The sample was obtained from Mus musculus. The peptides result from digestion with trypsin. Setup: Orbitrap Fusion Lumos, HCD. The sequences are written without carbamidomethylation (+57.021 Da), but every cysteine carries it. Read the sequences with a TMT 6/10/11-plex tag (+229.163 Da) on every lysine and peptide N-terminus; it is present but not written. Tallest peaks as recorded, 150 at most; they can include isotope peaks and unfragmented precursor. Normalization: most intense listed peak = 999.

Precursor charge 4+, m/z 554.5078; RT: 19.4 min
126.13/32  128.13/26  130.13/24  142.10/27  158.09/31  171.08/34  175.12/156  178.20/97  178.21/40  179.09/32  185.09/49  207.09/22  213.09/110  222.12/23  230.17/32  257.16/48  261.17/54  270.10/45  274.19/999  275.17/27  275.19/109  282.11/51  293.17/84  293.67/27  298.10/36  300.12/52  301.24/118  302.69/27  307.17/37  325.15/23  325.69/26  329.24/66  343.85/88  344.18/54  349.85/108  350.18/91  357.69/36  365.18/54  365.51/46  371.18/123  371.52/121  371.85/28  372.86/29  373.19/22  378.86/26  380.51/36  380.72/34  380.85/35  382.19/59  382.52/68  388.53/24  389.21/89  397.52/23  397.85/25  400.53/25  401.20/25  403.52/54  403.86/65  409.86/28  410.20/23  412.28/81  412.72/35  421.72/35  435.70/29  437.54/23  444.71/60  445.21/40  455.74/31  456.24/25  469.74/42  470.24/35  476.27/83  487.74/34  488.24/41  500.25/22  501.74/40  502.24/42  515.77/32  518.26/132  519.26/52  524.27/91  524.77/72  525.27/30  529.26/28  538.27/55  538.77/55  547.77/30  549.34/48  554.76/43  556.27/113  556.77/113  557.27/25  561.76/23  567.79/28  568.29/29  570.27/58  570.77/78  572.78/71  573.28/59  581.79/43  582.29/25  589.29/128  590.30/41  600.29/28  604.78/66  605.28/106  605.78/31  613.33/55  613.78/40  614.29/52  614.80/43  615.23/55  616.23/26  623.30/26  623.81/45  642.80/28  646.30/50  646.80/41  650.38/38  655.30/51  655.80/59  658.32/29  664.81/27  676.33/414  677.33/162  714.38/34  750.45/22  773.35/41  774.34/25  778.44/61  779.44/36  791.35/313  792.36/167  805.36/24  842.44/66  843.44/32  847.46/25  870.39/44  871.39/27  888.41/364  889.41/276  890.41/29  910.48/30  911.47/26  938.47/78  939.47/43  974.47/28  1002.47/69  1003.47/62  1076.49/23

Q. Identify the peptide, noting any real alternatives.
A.
1. VM(ox)HTQCHSTPDSAEDVR	99%

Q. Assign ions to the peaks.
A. y(1) at 175.12, y(2) at 274.19, y(3) at 389.21, y(4) at 518.26, y(5) at 589.29, y(6) at 676.33, y(7) at 791.35, y(8) at 888.41, y(8)(2+) at 444.71, y(10) at 1076.49, b(1) at 329.24, b(2) at 476.27, b(3) at 613.33, b(3)(2+) at 307.17, b(4) at 714.38, b(4)(2+) at 357.69, b(5) at 842.44, b(5)(2+) at 421.72, b(6) at 1002.47, b(6)(2+) at 501.74, b(7)(2+) at 570.27, b(7)(3+) at 380.51, b(8)(2+) at 613.78, y(1)-NH3 at 158.09, y(2)-NH3 at 257.16, y(4)-H2O at 500.25, y(6)-H2O at 658.32, y(7)-H2O at 773.35, y(8)-H2O at 870.39, y(8)-H2O(2+) at 435.70, b(2)-CH4SO at 412.28, b(3)-CH4SO at 549.34, b(4)-CH4SO at 650.38, b(5)-CH4SO at 778.44, b(5)-H2O(2+) at 412.72, b(6)-CH4SO at 938.47, b(8)-H2O(2+) at 604.78, b(9)-H2O(2+) at 655.30, a(1) at 301.24, a(6) at 974.47, PD-CO internal at 185.09, PD internal at 213.09, CH-CO internal at 270.10, PDS-H2O internal at 282.11, CH internal at 298.10, PDS internal at 300.12, PDSAED internal at 615.23, cleaved tag at 230.17, reporter at 126.13, reporter at 128.13, reporter at 130.13, y(2) iso1 at 275.19, b(7)(3+) iso1 at 380.85, y(8)(2+) iso1 at 445.21, b(6)(2+) iso1 at 502.24, y(4) iso1 at 519.26, b(7)(2+) iso1 at 570.77, y(5) iso1 at 590.30, b(8)(2+) iso1 at 614.29, PDSAED internal iso1 at 616.23, b(9)-H2O(2+) iso1 at 655.80, y(6) iso1 at 677.33, b(5)-CH4SO iso1 at 779.44, y(7) iso1 at 792.36, b(5) iso1 at 843.44, y(8)-H2O iso1 at 871.39, y(8) iso1 at 889.41, y(8) iso2 at 890.41, b(6)-CH4SO iso1 at 939.47, b(6) iso1 at 1003.47